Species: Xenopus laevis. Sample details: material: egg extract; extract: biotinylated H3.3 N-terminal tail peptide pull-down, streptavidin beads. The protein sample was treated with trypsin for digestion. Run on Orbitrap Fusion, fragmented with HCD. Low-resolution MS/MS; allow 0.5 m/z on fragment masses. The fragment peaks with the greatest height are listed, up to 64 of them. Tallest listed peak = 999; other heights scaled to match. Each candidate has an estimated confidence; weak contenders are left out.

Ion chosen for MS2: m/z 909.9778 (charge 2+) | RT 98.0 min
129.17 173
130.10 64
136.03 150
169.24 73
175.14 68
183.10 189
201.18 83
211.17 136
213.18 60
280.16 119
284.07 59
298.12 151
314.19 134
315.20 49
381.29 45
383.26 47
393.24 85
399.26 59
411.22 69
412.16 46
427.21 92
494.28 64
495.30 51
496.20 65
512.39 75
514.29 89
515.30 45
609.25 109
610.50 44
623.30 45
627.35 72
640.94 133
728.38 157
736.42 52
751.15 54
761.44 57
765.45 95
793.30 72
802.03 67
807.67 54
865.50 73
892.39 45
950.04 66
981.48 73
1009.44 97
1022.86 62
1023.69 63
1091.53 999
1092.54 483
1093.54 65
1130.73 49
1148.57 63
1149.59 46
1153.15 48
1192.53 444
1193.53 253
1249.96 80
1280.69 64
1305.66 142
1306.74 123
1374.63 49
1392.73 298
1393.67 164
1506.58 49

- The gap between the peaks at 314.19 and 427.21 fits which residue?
  A residue mass of 113.08, that of leucine or isoleucine (L/I), matches the observed gap of 113.02.

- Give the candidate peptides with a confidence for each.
  TDPLSLTPEEITTFVR, probability 99%

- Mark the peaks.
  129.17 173 ?
130.10 64 ?
136.03 150 ?
169.24 73 ?
175.14 68 y(1)
183.10 189 ?
201.18 83 ?
211.17 136 ?
213.18 60 ?
280.16 119 ?
284.07 59 ?
298.12 151 ?
314.19 134 b(3)
315.20 49 ?
381.29 45 ?
383.26 47 ?
393.24 85 ?
399.26 59 a(4)
411.22 69 ?
412.16 46 ?
427.21 92 b(4)
494.28 64 ?
495.30 51 ?
496.20 65 b(5)-H2O
512.39 75 ?
514.29 89 b(5)
515.30 45 ?
609.25 109 b(6)-H2O
610.50 44 ?
623.30 45 y(5)
627.35 72 b(6)
640.94 133 ?
728.38 157 b(7)
736.42 52 y(6)
751.15 54 ?
761.44 57 ?
765.45 95 ?
793.30 72 ?
802.03 67 y(14)^2
807.67 54 ?
865.50 73 y(7)
892.39 45 ?
950.04 66 ?
981.48 73 ?
1009.44 97 ?
1022.86 62 ?
1023.69 63 ?
1091.53 999 y(9)
1092.54 483 y(9) iso1
1093.54 65 ?
1130.73 49 ?
1148.57 63 ?
1149.59 46 ?
1153.15 48 ?
1192.53 444 y(10)
1193.53 253 y(10) iso1
1249.96 80 ?
1280.69 64 ?
1305.66 142 y(11)
1306.74 123 y(11) iso1
1374.63 49 y(12)-H2O
1392.73 298 y(12)
1393.67 164 y(12) iso1
1506.58 49 ?

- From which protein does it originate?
  Monofunctional C1-tetrahydrofolate synthase, mitochondrial (mthfd1l.L, A0A974CUW0), residues 530 to 545.

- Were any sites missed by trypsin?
  No, none.